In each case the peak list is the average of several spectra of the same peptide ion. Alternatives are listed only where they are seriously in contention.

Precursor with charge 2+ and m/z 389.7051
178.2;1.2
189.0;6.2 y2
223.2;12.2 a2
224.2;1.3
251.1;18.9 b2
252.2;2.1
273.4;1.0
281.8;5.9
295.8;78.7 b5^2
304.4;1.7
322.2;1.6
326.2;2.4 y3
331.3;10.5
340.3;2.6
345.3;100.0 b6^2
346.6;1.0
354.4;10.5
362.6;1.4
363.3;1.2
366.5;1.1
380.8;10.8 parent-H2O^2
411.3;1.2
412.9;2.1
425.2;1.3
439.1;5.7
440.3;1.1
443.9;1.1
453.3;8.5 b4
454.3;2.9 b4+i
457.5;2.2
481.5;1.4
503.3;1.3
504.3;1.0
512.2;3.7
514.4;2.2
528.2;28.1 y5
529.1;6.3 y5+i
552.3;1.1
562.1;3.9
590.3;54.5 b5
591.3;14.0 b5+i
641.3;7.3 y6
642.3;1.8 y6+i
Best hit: HIAMHVA
Confidence: confident
Mods: none
Molecular formula: C34H55N11O8S
Calculated mass: 777.3956 Da
Matched intensity: 83%
Cleavages seen: 5 of 6
Protein's organism: Escherichia coli
Order not fixed by the main ion series: A3-M4

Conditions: The sample derives from Escherichia coli. Fragmentation by CID. The fragment scans are low resolution (about ±0.5 m/z).